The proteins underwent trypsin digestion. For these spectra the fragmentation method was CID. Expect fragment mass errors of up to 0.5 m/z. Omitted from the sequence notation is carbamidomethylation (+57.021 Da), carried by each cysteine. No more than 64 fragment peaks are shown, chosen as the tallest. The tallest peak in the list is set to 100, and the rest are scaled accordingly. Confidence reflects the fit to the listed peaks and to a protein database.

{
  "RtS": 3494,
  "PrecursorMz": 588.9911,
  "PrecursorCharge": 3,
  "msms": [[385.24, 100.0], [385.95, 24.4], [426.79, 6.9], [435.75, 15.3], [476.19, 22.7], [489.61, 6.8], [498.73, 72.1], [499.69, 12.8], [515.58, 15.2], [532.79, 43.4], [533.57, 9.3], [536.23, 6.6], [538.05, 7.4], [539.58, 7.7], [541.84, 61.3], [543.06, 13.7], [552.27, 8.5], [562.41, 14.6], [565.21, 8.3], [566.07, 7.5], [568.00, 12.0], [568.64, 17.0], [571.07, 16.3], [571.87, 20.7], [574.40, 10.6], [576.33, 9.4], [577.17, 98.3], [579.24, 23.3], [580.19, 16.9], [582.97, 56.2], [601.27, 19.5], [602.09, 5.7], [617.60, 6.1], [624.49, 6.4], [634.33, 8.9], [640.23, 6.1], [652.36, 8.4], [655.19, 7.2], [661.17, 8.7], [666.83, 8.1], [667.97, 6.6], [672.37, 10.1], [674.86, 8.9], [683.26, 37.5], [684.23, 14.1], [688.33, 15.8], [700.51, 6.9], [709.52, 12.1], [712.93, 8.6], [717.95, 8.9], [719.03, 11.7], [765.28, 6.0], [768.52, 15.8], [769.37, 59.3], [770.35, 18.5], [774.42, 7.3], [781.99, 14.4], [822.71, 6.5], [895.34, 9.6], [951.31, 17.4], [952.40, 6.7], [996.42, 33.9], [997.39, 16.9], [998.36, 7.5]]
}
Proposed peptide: TTVHIMPDTPEVLLAK
Match probability: 0.50
Alternative assignments: TTVHIMPDTPEVILAK 0.50
Explained peaks (top candidate):
385.24 y7^2+
426.79 y8-18^2+
435.75 y8^2+
498.73 b9^2+
541.84 y10^2+
552.27 b5
582.97 p-18^3+
652.36 b12-18^2+
661.17 b12^2+
672.37 y6
683.26 b6
684.23 b6 iso1
717.95 b13^2+
769.37 y7
770.35 y7 iso1
774.42 b14^2+
781.99 y14^2+
895.34 b8
996.42 b9
997.39 b9 iso1